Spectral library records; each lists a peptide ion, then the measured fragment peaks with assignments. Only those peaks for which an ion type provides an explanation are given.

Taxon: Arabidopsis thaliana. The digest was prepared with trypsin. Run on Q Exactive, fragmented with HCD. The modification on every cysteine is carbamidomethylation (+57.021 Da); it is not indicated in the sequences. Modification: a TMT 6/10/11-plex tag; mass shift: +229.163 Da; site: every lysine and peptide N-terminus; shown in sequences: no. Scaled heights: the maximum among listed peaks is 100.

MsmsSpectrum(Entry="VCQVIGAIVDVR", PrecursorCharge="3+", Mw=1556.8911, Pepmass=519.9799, ions=[(133.046, 4, "Imm-C(cam)"), (157.137, 4, "AI-CO internal"), (158.096, 5, "y1-NH3+"), (171.116, 6, "IG internal"), (175.122, 23, "y1+"), (185.132, 3, "AI internal"), (187.111, 3, "VD-CO internal"), (215.106, 4, "VD internal"), (230.174, 10, "cleaved tag"), (242.154, 12, "IGA internal"), (257.166, 7, "y2-NH3+"), (274.192, 100, "y2+"), (289.104, 2, "CQ internal"), (301.249, 4, "a1+"), (328.195, 3, "y6-NH3++"), (329.244, 23, "b1+"), (341.227, 2, "QVI internal"), (372.196, 4, "y3-NH3+"), (389.222, 7, "y3+"), (461.283, 3, "a2+"), (488.292, 10, "y4+"), (489.280, 36, "b2+"), (526.326, 3, "y10-H2O++"), (589.342, 18, "a3+"), (601.379, 9, "y5+"), (617.339, 69, "b3+"), (672.412, 7, "y6+"), (688.416, 11, "a4+"), (716.407, 30, "b4+"), (729.438, 43, "y7+"), (842.525, 9, "y8+"), (886.525, 4, "b6+")])
Estimated probability: 99%

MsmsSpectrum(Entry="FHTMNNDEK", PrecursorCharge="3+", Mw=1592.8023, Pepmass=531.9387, ions=[(110.071, 74, "Imm-H"), (230.168, 100, "cleaved tag"), (257.651, 63, "b2++"), (299.169, 66, "b3-H2O++"), (308.174, 71, "b3++"), (349.244, 19, "a1+"), (376.274, 100, "y1+"), (377.234, 41, "b1+"), (421.709, 18, "b5-H2O++"), (430.721, 9, "b5++"), (486.302, 17, "a2+"), (487.308, 24, "y2-H2O+"), (505.315, 48, "y2+"), (514.294, 72, "b2+"), (587.352, 9, "a3+"), (597.333, 18, "b3-H2O+"), (615.346, 25, "b3+"), (620.343, 37, "y3+"), (734.389, 25, "y4+"), (831.410, 11, "y5-NH3+"), (832.402, 10, "y5-NH3+ M+1"), (848.428, 17, "y5+"), (860.420, 9, "b5+")])
Estimated probability: 99%

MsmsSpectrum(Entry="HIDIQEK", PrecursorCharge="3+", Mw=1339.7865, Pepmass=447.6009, ions=[(110.071, 11, "Imm-H"), (184.117, 8, "b1++"), (201.122, 13, "ID-CO internal"), (229.117, 4, "ID internal"), (230.169, 50, "cleaved tag"), (240.660, 4, "b2++"), (244.157, 4, "y2-H2O++"), (298.172, 97, "b3++"), (308.185, 11, "y3-H2O++"), (339.233, 9, "a1+"), (367.227, 73, "b1+"), (376.274, 49, "y1+"), (452.317, 2, "a2+"), (480.311, 14, "b2+"), (487.305, 10, "y2-H2O+"), (505.316, 53, "y2+"), (595.337, 100, "b3+"), (615.360, 5, "y3-H2O+"), (616.348, 36, "y3-NH3+"), (633.374, 24, "y3+"), (680.427, 4, "a4+"), (708.418, 10, "b4+"), (746.461, 3, "y4+")])
Estimated probability: 99%

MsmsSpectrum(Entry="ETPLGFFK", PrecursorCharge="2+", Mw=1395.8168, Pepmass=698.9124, ions=[(120.080, 17, "Imm-F"), (183.149, 8, "PL-CO internal"), (199.107, 3, "TP internal"), (211.144, 3, "PL internal"), (230.169, 100, "cleaved tag"), (268.163, 4, "PLG internal"), (331.216, 35, "a1+"), (359.211, 74, "b1+"), (376.274, 41, "y1+"), (415.233, 5, "PLGF internal"), (432.263, 26, "a2+"), (442.248, 5, "b2-H2O+"), (460.258, 53, "b2+"), (523.341, 29, "y2+"), (529.321, 4, "a3+"), (689.906, 6, "parent-H2O++"), (840.510, 11, "y5+"), (846.488, 11, "a6+"), (874.484, 14, "b6+"), (937.566, 57, "y6+"), (1038.611, 16, "y7+"), (1039.602, 14, "y7+ M+1")])
Estimated probability: 99%